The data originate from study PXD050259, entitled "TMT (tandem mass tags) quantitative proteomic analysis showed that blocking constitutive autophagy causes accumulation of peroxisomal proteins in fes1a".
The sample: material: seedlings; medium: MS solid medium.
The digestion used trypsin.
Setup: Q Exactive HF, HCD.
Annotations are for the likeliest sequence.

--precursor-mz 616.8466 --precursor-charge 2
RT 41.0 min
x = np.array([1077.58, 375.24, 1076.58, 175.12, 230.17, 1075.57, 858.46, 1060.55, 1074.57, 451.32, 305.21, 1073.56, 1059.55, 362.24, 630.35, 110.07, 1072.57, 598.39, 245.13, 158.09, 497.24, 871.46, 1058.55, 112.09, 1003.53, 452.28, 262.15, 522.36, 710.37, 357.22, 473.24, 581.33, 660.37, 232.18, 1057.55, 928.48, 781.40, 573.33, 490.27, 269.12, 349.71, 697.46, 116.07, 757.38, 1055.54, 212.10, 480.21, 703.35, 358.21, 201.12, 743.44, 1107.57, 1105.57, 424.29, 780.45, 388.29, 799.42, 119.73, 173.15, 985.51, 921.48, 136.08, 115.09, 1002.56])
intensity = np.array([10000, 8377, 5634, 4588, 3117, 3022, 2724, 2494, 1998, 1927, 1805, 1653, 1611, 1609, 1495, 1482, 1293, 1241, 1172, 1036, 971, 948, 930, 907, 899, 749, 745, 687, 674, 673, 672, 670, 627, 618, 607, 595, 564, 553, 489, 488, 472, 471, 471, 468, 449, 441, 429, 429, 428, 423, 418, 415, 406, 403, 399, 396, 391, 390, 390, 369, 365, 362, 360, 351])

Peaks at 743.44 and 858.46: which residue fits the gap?
Gap 115.02: aspartate (D), residue mass 115.03.

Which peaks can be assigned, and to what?
  175.12 y1 +R
  262.15 y2 +S
  375.24 y3 +L
  490.27 y4 +D
  660.37 y6 +GL
  871.46 y8 +PN
  362.24 b1 +[TMTpro]-G
  573.33 b3 +PN
  630.35 b4 +G
  743.44 b5 +L
  858.46 b6 +D
  158.09 y1-NH3
  245.13 y2-NH3
  357.22 y3-H2O
  358.21 y3-NH3
  473.24 y4-NH3
  757.38 y7-NH3
  269.12 PNG internal
  497.24 PNGLD internal
  112.09 imm(R-NH3)
  305.21 tag ion

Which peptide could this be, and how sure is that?
  [TMTpro]-GPNGLDLSR (0.90)

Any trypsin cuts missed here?
No missed cleavages.

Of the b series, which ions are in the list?
b1, b3, b4, b5 and b6.

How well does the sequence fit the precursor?
m/z (calc) = 616.8495; error = -4.8 ppm.

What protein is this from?
Photosystem II CP43 reaction center protein (psbC, P56778), residues 371 to 379.